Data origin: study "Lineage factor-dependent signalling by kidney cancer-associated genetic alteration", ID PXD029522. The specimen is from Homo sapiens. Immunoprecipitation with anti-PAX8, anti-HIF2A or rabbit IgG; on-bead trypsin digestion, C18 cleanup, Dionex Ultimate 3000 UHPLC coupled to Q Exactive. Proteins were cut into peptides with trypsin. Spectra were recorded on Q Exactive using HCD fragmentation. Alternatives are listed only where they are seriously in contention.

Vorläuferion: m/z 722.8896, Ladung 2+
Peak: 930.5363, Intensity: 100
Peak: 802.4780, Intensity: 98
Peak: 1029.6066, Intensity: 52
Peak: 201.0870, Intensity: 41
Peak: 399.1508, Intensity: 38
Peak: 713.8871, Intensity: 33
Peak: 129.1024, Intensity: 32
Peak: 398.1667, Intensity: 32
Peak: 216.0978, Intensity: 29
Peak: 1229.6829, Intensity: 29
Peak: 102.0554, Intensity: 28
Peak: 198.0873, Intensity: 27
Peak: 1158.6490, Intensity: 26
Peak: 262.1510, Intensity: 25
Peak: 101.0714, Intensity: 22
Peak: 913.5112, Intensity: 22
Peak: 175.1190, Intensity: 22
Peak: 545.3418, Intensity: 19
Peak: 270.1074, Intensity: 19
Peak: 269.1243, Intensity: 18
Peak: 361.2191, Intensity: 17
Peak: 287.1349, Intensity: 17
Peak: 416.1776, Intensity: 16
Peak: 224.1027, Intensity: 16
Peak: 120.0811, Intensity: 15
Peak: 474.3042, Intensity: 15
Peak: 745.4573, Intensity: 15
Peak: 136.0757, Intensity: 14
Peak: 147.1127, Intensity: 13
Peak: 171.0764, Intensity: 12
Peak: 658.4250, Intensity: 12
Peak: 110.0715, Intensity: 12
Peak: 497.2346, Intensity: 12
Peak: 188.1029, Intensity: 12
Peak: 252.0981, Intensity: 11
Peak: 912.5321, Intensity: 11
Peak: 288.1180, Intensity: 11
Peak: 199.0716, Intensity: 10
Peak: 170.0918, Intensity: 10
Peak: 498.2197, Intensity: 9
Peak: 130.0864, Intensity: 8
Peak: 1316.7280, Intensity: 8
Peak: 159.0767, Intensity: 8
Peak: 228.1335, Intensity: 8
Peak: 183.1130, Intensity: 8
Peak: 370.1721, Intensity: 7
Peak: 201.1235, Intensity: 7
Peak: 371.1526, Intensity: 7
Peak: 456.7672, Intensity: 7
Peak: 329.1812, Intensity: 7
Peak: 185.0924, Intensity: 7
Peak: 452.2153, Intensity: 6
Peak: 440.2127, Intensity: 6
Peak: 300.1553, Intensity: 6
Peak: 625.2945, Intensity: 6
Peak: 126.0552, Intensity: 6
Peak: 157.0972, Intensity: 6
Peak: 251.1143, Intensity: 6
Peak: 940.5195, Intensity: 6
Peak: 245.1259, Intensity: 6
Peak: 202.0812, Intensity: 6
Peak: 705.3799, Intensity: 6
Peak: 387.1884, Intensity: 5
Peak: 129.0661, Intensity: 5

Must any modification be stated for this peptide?
No, there is none to report.

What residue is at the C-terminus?
Residue: arginine (R).

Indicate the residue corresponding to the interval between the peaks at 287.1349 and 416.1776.
The residue mass of glutamate (E) is 129.0426, which matches the gap of 129.0427.

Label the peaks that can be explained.
- 175.1190: y1 +R
- 262.1510: y2 +S
- 361.2191: y3 +V
- 474.3042: y4 +L
- 545.3418: y5 +A
- 658.4250: y6 +L
- 745.4573: y7 +S
- 802.4780: y8 +G
- 930.5363: y9 +Q
- 1029.6066: y10 +V
- 1158.6490: y11 +E
- 1229.6829: y12 +A
- 1316.7280: y13 +S
- 216.0978: b2 +QS
- 287.1349: b3 +A
- 416.1776: b4 +E
- 245.1259: y2-NH3
- 912.5321: y9-H2O
- 913.5112: y9-NH3
- 456.7672: y9-H2O^2
- 198.0873: b2-H2O
- 199.0716: b2-NH3
- 269.1243: b3-H2O
- 270.1074: b3-NH3
- 398.1667: b4-H2O
- 399.1508: b4-NH3
- 497.2346: b5-H2O
- 498.2197: b5-NH3
- 625.2945: b6-H2O
- 101.0714: a1
- 188.1029: a2
- 713.8871: parent-H2O^2
- 159.0767: int SA
- 183.1130: int SL-H2O
- 201.0870: int AE
- 201.1235: int SL
- 228.1335: int VQ
- 288.1180: int SAE
- 300.1553: int AEV
- 329.1812: int GSLA
- 387.1884: int SAEV
- 102.0554: immonium E

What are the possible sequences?
QSAEVQGSLALVSR (confidence 99%)

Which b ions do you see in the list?
b2, b3 and b4.